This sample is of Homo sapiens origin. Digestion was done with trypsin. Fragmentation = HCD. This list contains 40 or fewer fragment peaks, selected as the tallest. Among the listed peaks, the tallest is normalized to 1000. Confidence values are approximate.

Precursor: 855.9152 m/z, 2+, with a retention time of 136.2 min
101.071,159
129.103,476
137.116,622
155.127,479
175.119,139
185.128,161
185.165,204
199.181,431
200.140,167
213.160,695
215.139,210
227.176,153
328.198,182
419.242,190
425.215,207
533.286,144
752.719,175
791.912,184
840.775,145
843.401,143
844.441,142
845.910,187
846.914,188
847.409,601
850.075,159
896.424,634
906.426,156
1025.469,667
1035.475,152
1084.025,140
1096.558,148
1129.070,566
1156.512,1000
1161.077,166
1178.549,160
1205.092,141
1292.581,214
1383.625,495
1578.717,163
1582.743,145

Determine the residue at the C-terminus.
Arginine (R).

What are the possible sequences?
KAQNIMESFENPFR
Est. probability: 99%

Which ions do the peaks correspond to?
1156.512 → y9+
1025.469 → y8+
896.424 → y7+
847.409 → parent-NH3++
1383.625 → y11+
1292.581 → b11+
425.215 → b4-NH3+
419.242 → y3+
846.914 → parent-H2O++
328.198 → b3+
200.140 → b2+
1178.549 → b10+
101.071 → imm. Q
1582.743 → y13+
533.286 → y4+
175.119 → y1+

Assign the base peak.
That's y9+ at m/z 1156.512, in other words the last 9 residues (MESFENPFR), charge 1+.

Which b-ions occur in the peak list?
b2, b3, b10 and b11.